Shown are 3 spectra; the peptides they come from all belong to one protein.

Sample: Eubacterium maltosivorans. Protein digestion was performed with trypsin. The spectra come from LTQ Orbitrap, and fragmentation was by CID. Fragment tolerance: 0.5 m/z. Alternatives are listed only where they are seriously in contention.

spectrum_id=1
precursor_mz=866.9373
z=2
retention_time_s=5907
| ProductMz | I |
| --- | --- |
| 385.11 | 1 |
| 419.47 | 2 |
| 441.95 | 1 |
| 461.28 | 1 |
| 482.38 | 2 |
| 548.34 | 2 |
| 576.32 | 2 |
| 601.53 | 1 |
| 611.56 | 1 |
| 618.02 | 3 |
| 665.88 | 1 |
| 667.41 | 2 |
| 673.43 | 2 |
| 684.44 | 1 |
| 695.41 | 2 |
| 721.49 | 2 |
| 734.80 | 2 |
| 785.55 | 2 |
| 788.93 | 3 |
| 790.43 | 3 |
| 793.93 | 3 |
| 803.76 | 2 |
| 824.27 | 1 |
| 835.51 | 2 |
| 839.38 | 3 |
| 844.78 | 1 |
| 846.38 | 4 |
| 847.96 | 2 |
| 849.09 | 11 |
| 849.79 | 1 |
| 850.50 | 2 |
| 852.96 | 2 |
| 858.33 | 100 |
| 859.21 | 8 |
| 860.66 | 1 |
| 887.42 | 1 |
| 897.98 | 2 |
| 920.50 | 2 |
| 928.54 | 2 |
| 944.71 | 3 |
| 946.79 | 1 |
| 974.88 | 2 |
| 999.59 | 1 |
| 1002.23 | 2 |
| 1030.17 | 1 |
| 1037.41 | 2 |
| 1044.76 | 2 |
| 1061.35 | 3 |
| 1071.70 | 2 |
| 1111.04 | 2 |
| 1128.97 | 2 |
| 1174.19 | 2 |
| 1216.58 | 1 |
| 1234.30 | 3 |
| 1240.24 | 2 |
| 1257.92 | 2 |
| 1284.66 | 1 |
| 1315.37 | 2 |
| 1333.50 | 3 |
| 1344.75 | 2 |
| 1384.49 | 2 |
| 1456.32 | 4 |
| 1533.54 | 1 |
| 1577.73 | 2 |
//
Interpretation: QAAEVEMQKIESELK
Estimated confidence: confident
Annotation:
ion	m/z
y10++	618.02
y11++	667.41
y7	846.38
p-H2O++	858.33
y11	1333.50

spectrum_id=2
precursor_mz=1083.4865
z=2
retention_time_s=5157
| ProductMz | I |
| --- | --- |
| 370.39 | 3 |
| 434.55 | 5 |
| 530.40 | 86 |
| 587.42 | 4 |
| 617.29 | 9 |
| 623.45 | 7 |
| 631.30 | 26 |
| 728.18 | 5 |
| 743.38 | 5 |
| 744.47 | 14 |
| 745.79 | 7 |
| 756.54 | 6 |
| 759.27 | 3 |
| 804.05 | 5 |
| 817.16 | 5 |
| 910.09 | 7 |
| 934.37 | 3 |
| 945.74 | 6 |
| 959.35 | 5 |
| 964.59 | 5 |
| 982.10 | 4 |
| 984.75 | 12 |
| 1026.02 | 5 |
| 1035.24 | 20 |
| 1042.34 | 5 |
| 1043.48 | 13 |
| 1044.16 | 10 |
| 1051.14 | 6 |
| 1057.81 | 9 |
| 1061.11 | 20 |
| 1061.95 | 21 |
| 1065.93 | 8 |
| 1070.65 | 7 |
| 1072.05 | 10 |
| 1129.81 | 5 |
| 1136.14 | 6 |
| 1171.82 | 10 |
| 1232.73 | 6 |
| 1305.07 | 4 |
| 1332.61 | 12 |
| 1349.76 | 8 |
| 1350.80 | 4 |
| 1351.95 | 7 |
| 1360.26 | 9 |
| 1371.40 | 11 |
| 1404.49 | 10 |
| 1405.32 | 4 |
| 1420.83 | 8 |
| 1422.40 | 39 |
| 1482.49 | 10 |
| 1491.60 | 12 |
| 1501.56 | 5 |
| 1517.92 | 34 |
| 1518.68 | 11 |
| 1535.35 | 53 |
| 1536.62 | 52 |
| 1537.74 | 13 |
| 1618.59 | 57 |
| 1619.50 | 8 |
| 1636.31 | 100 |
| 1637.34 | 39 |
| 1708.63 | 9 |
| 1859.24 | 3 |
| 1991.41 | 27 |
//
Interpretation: EMAVEDAAFNENTLTPEER
Estimated confidence: confident
Annotation:
ion	m/z
y4	530.40
y5	631.30
b7-H2O	728.18
y6	744.47
y14++	804.05
b8	817.16
y8	959.35
b10-NH3	1061.11
y11-NH3	1332.61
y11	1349.76
y11 iso1	1350.80
b13-H2O	1404.49
b13	1422.40
y13	1491.60
b14	1535.35
b15-H2O	1618.59
b15	1636.31
b15 iso1	1637.34

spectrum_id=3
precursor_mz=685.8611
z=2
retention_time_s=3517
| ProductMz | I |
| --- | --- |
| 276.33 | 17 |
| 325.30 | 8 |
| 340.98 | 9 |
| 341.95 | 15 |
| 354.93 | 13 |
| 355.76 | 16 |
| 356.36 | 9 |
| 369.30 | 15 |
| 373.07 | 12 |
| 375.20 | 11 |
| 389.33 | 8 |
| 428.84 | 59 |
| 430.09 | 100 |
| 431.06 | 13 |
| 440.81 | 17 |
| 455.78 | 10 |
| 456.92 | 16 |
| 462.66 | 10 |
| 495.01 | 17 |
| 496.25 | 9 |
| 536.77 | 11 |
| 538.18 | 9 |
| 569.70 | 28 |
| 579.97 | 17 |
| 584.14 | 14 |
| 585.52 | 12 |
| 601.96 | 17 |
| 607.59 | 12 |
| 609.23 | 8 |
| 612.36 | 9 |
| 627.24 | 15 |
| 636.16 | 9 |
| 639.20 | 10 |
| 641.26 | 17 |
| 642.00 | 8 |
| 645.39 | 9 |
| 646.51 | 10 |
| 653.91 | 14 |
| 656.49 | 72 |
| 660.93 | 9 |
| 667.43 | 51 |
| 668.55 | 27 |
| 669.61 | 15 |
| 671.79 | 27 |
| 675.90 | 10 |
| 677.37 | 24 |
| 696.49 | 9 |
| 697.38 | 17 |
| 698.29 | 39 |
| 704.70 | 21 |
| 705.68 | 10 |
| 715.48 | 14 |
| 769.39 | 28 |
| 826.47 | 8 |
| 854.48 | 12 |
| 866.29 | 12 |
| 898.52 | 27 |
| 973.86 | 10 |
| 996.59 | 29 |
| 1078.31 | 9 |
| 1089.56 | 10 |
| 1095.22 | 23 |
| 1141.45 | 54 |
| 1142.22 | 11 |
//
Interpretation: TQNEELPALVEK
Estimated confidence: confident
Annotation:
ion	m/z
y3	375.20
b5-H2O	584.14
y6	656.49
b6-NH3	698.29
y7	769.39
b8-NH3	866.29
y8	898.52
b9	996.59
y10	1141.45

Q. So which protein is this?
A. Toxic anion resistance protein (CPZ25_000255, A0A4P9C3D2).

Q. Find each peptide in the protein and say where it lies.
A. EMAVEDAAFNENTLTPEER (33-51), TQNEELPALVEK (196-207), QAAEVEMQKIESELK (361-375).

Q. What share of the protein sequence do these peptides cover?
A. That is 46 of 383 residues, so 12%.